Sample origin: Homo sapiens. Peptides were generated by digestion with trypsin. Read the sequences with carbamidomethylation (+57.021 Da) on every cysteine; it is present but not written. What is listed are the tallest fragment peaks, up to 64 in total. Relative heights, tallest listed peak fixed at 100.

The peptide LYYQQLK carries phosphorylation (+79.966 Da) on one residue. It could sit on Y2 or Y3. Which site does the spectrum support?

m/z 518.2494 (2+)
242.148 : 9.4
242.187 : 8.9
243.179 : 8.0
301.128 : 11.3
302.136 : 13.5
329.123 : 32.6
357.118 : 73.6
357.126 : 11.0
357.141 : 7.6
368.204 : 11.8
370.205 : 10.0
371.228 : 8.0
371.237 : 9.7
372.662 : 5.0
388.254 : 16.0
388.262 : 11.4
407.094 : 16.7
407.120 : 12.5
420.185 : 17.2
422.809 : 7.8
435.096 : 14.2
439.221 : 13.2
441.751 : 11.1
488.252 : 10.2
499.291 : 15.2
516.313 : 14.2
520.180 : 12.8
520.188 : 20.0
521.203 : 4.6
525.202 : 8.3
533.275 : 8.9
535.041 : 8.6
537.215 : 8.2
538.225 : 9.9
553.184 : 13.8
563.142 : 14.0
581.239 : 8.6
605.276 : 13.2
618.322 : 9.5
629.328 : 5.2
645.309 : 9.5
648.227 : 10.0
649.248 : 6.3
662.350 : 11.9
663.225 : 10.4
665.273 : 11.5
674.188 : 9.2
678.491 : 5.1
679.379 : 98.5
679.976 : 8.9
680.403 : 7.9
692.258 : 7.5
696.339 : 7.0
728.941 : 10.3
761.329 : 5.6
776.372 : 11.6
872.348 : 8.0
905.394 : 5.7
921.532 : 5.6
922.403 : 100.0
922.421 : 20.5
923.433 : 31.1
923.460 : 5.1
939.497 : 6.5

Y2 bears the modification, and the peptide is LY[Phospho]YQQLK. b2 at 357.118 and y5 at 679.379 will fit Y2 but will not fit Y3.

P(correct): 0.98
Identified fragments: y3 (388.254), y4 (516.313), y5 (679.379), y6 (922.403), b2 (357.118), b3 (520.188), y2-H2O (242.187), y3-NH3 (371.228), y4-NH3 (499.291), y5-NH3 (662.350), y6-NH3 (905.394), b6-NH3 (872.348), a2 (329.123), internal-QL (242.148), internal-QQL (370.205), internal-YQQ (420.185)